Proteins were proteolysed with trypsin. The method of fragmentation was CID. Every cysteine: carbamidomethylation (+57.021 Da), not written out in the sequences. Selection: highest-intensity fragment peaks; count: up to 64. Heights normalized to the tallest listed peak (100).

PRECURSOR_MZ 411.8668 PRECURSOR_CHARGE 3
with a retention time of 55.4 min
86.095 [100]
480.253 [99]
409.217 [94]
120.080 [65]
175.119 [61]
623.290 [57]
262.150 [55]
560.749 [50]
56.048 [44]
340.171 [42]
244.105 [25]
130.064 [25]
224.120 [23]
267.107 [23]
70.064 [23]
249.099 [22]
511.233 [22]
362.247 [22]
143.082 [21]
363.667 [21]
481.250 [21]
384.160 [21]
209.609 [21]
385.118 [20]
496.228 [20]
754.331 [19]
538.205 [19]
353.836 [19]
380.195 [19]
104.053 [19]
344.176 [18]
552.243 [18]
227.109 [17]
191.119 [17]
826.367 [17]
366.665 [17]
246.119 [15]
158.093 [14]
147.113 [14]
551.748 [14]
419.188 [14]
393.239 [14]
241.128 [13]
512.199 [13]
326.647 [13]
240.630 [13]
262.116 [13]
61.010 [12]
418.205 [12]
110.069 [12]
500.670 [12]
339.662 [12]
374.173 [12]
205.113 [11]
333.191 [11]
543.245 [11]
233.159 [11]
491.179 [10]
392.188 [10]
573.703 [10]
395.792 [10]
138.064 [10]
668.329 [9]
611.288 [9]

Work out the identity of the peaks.
175.119 is y1 +R, 262.150 is y2 +S, 409.217 is y3 +F, 205.113 is y3++, 480.253 is y4 +A, 240.630 is y4++, 611.288 is y5 +M, 496.228 is y8++ +HWG, 560.749 is y9++ +E, 374.173 is y9+++, 380.195 is b3 +LEH, 623.290 is b5 +WG, 754.331 is b6 +M, 158.093 is y1-NH3, 392.188 is y3-NH3, 419.188 is y7-NH3++, 551.748 is y9-H2O++, 552.243 is y9-NH3++, 244.105 is int. WG, 249.099 is int. EH-H2O, 267.107 is int. EH, 86.095 is imm L/I, 104.053 is imm M, 110.069 is imm H, 120.080 is imm F

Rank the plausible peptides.
LEHWGMAFSR
Conf.: 0.99